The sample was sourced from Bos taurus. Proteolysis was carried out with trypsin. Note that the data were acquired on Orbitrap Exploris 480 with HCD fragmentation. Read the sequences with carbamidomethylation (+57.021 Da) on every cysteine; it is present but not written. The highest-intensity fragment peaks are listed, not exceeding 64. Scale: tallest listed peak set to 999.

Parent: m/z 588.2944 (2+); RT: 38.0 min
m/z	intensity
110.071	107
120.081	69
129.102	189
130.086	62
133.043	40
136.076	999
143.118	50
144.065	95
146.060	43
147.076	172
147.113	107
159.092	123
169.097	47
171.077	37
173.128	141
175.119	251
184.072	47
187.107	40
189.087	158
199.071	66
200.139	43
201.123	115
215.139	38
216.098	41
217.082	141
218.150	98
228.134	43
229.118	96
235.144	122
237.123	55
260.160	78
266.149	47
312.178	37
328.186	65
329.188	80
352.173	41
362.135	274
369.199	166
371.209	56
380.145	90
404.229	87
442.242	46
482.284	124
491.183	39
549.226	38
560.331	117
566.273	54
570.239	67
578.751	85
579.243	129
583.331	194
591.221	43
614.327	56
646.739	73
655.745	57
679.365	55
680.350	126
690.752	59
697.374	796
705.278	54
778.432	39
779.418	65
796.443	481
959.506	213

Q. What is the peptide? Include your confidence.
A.
  DTYVNTIGHR, probability 0.99

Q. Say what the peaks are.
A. imm(H) (110.071), imm(Y) (136.076), y1 (175.119), a2 (189.087), b2-H2O (199.071), internal TI (215.139), internal NT (216.098), b2 (217.082), y2 (312.178), y3-NH3 (352.173), b3-H2O (362.135), y3 (369.199), b3 (380.145), y4 (482.284), y5 (583.331), y6-H2O (679.365), y6-NH3 (680.350), y6 (697.374), y7-H2O (778.432), y7-NH3 (779.418), y7 (796.443), y8 (959.506)